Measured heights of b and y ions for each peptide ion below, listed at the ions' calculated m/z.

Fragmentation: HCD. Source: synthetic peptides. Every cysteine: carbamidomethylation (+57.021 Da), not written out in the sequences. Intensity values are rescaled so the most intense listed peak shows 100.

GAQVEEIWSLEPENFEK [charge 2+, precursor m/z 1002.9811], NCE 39
129.066  37 = b_2
147.113  14 = y_1
257.124  83 = b_3
276.155  15 = y_2
356.193  15 = b_4
423.224  25 = y_3
485.235  7 = b_5
503.248  2 = y_8 2+
537.267  36 = y_4
614.278  9 = b_6
666.309  10 = y_5
763.362  100 = y_6
892.405  8 = y_7
1005.489  3 = y_8
1092.521  10 = y_9
1278.600  5 = y_10

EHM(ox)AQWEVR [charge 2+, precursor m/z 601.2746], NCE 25
175.119  25 = y_1
267.109  85 = b_2
274.187  58 = y_2
403.230  27 = y_3
414.144  24 = b_3
468.224  6 = y_7 2+
485.181  8 = b_4
536.753  60 = y_8 2+
589.309  60 = y_4
613.240  10 = b_5
717.368  38 = y_5
788.405  84 = y_6
799.319  5 = b_6
928.362  12 = b_7
935.440  100 = y_7
1027.430  4 = b_8

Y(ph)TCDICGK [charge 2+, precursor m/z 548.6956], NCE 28
147.113  21 = y_1
204.134  29 = y_2
345.085  12 = b_2
364.165  49 = y_3
376.657  15 = y_6 2+
427.181  19 = y_7 2+
477.249  22 = y_4
505.115  14 = b_3
592.276  44 = y_5
620.142  11 = b_4
752.307  100 = y_6
853.354  22 = y_7

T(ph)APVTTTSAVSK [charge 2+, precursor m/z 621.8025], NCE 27
234.145  8 = y_2
253.058  2 = b_2
491.282  2 = y_5
495.777  100 = y_10 2+
531.295  6 = y_11 2+
592.330  4 = y_6
693.378  8 = y_7
794.425  26 = y_8
893.494  22 = y_9
990.547  30 = y_10
1061.584  7 = y_11

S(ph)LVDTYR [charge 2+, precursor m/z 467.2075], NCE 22
175.119  3 = y_1
281.090  7 = b_2
327.166  19 = y_5 2+
338.182  6 = y_2
380.158  13 = b_3
383.708  2 = y_6 2+
439.230  19 = y_3
554.257  100 = y_4
653.325  87 = y_5
766.409  9 = y_6

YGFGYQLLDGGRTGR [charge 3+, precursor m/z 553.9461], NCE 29
175.119  3 = y_1
221.092  19 = b_2
302.170  29 = y_6 2+
359.683  21 = y_7 2+
368.160  5 = b_3
416.225  16 = y_8 2+
425.182  4 = b_4
472.767  22 = y_9 2+
536.797  34 = y_10 2+
603.332  19 = y_6
618.328  30 = y_11 2+
646.839  100 = y_12 2+
718.359  7 = y_7
720.373  42 = y_13 2+
748.884  69 = y_14 2+
831.443  1 = y_8

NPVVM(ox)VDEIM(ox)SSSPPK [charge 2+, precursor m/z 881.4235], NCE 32
147.113  3 = y_1
212.103  45 = b_2
244.166  17 = y_2
311.171  100 = b_3
341.218  97 = y_3
410.240  27 = b_4
428.250  15 = y_4
515.282  6 = y_5
557.275  13 = b_5
602.314  13 = y_6
656.344  7 = b_6
726.341  3 = y_13 2+
749.350  11 = y_7
824.402  16 = y_15 2+
862.434  9 = y_8
991.477  10 = y_9
1013.497  4 = b_9
1106.503  37 = y_10
1205.572  34 = y_11
1334.597  3 = b_12
1352.607  34 = y_12
1451.676  30 = y_13
1550.744  3 = y_14

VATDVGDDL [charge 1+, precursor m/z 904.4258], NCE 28
132.102  2 = y_1
171.113  18 = b_2
247.129  5 = y_2
272.160  9 = b_3
362.156  4 = y_3
387.187  100 = b_4
419.177  11 = y_4
486.256  47 = b_5
518.246  38 = y_5
543.277  11 = b_6
633.273  10 = y_6
658.304  17 = b_7
734.320  18 = y_7
773.331  20 = b_8
805.357  3 = y_8

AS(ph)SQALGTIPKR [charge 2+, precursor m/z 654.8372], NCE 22
175.119  14 = y_1
400.267  74 = y_3
454.133  4 = b_4
492.303  9 = y_9 2+
513.351  16 = y_4
525.170  9 = b_5
535.819  43 = y_10 2+
614.398  15 = y_5
619.319  7 = y_11 2+
638.255  6 = b_6
671.420  100 = y_6
784.504  34 = y_7
855.541  25 = y_8
909.408  5 = b_9
983.600  5 = y_9

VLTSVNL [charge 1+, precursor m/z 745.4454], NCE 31
132.102  4 = y_1
213.160  100 = b_2
246.145  71 = y_2
314.207  43 = b_3
345.213  16 = y_3
401.239  35 = b_4
432.245  6 = y_4
500.308  13 = b_5
533.293  9 = y_5
614.351  10 = b_6